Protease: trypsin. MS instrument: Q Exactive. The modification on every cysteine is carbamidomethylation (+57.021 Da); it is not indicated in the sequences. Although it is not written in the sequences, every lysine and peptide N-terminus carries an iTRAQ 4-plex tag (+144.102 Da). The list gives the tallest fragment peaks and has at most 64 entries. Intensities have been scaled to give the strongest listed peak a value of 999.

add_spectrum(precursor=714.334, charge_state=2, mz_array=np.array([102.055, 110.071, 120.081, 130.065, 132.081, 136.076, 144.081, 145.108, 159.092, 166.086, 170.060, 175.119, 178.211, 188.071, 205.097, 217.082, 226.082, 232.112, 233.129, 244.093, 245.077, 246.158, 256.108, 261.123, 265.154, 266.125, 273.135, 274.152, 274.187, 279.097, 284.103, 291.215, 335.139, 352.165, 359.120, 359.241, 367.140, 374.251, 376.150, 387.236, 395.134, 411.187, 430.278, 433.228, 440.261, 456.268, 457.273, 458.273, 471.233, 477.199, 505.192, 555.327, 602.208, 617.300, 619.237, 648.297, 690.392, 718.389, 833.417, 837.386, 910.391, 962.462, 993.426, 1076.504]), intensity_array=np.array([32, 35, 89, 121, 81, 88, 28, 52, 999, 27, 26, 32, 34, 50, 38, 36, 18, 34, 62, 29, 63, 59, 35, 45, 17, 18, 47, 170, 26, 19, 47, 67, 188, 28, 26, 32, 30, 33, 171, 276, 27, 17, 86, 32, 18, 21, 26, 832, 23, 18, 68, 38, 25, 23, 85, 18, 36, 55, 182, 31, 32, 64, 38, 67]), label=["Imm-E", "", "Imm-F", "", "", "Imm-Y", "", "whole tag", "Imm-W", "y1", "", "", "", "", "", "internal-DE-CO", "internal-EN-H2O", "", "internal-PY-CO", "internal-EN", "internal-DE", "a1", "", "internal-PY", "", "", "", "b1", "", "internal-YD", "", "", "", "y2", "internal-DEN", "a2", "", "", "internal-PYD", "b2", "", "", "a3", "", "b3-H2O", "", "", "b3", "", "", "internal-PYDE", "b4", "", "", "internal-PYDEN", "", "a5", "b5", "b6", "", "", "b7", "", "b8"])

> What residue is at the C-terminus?
Phenylalanine, symbol F.

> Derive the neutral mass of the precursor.
Using (m/z − 1.00728) × 2, the mass is 1426.653 Da.

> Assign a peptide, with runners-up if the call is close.
ELAPYDENWF (prob. 0.99)

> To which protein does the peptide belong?
Small ribosomal subunit protein eS19 (Rps19, Q9CZX8), residues 44 to 53.

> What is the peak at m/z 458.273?
The signal at m/z 458.273 corresponds to b3, namely the first 3 residues (ELA), charge 1+.

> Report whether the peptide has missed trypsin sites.
No missed cleavages.

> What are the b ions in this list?
b1, b2, b3, b4, b5, b6, b7 and b8.